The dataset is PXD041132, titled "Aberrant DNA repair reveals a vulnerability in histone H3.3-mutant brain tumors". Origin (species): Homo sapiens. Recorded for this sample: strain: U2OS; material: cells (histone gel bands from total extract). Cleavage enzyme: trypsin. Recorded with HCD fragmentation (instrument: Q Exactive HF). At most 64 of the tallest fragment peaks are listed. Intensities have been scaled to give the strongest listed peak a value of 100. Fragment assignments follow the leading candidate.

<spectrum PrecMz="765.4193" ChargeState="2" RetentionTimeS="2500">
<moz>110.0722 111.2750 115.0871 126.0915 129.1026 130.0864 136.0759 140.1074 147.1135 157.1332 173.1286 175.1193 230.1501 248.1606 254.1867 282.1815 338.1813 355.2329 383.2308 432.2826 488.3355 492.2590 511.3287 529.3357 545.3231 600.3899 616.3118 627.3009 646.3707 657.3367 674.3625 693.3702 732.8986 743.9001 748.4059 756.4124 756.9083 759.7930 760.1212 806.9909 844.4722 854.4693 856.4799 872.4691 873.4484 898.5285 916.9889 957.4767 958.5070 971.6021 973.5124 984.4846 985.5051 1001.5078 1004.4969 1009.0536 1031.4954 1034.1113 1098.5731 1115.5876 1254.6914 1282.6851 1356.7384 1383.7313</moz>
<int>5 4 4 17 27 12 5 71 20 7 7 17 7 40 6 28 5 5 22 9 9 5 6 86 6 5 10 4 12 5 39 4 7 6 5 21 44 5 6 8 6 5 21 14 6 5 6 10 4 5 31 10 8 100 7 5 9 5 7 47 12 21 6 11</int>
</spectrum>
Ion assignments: 129.1026 [y1-H2O+], 130.0864 [y1-NH3+], 147.1135 [y1+], 230.1501 [y2-H2O+], 248.1606 [y2+], 254.1867 [int PK(+56.03)-CO], 282.1815 [int PK(+56.03)], 383.2308 [int PK(+56.03)T], 432.2826 [y3+], 492.2590 [b8-H2O++], 511.3287 [y4-H2O+], 529.3357 [y4+], 545.3231 [b4+], 646.3707 [a5+], 657.3367 [b5-NH3+], 674.3625 [b5+], 756.4124 [parent-H2O++], 756.9083 [parent-NH3++], 844.4722 [a7+], 856.4799 [y7+], 872.4691 [b7+], 973.5124 [a8+], 984.4846 [b8-NH3+], 1001.5078 [b8+], 1098.5731 [b9+], 1254.6914 [a10+], 1282.6851 [b10+], 1383.7313 [b11+]
Suggested sequence: RIFQEPTEPK(+56.03)TK (strong, 90%)
Mods: propionylation on K10; Calculated monoisotopic mass: 1528.8249 Da; Explained intensity: 64%; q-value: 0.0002; Organism: Homo sapiens; Measured neutral mass: 1528.824 Da; Residues the ladder does not order: R1-Q4, P6-T7